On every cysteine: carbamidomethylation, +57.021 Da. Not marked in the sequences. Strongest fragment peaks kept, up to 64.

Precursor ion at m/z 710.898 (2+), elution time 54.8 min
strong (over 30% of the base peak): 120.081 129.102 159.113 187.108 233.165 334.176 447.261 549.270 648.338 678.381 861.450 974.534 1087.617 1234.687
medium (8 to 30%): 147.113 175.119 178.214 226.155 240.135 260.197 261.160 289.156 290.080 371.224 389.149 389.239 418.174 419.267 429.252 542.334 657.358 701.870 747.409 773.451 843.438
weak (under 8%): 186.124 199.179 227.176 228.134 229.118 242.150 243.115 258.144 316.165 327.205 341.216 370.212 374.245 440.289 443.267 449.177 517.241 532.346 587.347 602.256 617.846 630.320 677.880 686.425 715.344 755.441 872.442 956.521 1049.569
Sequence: SVFLLNVVCEKL, 0.99
PTMs: only the fixed ones
Chemical formula: C65H109N15O18S
Matched intensity: 82%
Bond coverage: 9 of 11
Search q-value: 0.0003
Specificity: one end was not made by the enzyme
Identified fragments: b3 = 334.176 | y7 = 861.450 | y8 = 974.534 | a2 = 159.113 | b2 = 187.108 | y4 = 549.270 | imm. F = 120.081 | y5 = 648.338 | y10 = 1234.687 | y9 = 1087.617 | internal FL-CO = 233.165 | b4 = 447.261 | y2 = 260.197 | internal FL = 261.160 | y6 = 747.409 | internal CEK = 418.174 | a4 = 419.267 | b4-H2O = 429.252 | internal CE = 290.080 | b5-H2O = 542.334 | y7-H2O = 843.438 | internal VCE = 389.149 | y3 = 389.239 | internal EK-H2O = 240.135 | b6-NH3 = 657.358 | y3-H2O = 371.224 | b7 = 773.451 | internal EK = 258.144 | b7-H2O = 755.441 | internal VCEK = 517.241 | b3-H2O = 316.165 | internal LNV = 327.205 | y10++ = 617.846 | internal LN = 228.134 | internal FLL = 374.245 | internal LL-CO = 199.179 | y8-H2O = 956.521 | internal LLN = 341.216 | internal LLNV = 440.289 | internal LL = 227.176

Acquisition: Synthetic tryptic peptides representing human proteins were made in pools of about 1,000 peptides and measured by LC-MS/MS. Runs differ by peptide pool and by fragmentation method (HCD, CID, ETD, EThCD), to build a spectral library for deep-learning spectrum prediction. Sample conditions: run type: standard; material: synthetic tryptic peptide pool. The peptide ions were fragmented by HCD; the mass spectrometer was Orbitrap Fusion ETD. These are synthetic peptides, not a digest.